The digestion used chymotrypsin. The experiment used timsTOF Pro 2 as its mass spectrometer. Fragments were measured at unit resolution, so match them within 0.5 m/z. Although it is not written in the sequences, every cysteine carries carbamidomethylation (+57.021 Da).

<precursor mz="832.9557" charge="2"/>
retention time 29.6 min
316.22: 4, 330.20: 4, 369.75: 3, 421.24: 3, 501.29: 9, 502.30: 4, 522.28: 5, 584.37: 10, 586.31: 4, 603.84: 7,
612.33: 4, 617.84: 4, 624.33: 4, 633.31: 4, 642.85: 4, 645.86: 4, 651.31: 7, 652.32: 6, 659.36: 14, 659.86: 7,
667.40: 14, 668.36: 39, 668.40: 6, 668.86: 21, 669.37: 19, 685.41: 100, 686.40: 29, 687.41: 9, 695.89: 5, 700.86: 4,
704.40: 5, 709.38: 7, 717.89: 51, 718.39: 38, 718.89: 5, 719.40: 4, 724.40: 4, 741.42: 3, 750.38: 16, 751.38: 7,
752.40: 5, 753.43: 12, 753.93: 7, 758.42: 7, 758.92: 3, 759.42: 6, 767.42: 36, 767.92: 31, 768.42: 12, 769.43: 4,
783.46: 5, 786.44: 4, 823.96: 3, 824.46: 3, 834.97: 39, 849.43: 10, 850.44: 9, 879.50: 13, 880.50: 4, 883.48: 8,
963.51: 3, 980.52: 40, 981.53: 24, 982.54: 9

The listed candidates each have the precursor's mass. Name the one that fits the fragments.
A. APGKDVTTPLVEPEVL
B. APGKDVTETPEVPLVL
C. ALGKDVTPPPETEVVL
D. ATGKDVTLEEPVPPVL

C.

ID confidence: 0.99
Assignments: 330.20 -> y3 | 584.37 -> b6 | 667.40 -> b7-H2O | 668.36 -> b7-NH3 or b13^2+ | 685.41 -> b7 | 686.40 -> b7 13C | 717.89 -> b14^2+ | 767.42 -> b15^2+ | 786.44 -> y7 | 823.96 -> precursor-H2O^2+ | 879.50 -> b9 | 880.50 -> b9 13C | 883.48 -> y8 | 980.52 -> y9 | 981.53 -> y9 13C